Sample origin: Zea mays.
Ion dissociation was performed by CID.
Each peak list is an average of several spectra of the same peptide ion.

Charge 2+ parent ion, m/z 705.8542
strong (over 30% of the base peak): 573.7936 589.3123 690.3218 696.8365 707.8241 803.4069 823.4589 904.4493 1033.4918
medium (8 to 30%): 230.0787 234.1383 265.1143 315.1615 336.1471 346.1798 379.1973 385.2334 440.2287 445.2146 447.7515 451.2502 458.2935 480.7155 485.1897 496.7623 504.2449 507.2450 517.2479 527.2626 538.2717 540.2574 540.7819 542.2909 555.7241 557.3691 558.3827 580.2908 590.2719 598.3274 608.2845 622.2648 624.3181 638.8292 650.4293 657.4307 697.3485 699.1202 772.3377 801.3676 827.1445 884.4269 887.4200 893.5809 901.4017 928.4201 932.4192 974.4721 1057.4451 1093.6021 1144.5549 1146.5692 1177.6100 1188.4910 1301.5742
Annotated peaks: y4 440.2287, y5 527.2626, y6 690.3218, y7 803.4069, y8 904.4493, y9 1033.4918, y9^2+ 517.2479, y10 1146.5692, y10^2+ 573.7936, y11^2+ 624.3181, b2 265.1143, b4 507.2450, b5 608.2845, b7 884.4269, y8-NH3 887.4200, b5-H2O 590.2719, a5 580.2908, prec-H2O^2+ 696.8365, prec-H2O^2+ 13C 697.3485
Leading candidate: YTIETLYSHGAR - high, 99%
Chemical formula: C63H95N17O20
Calculated mass: 1409.6939 Da
Bond coverage: 8 of 11
Stretches of unproven order: H9-R12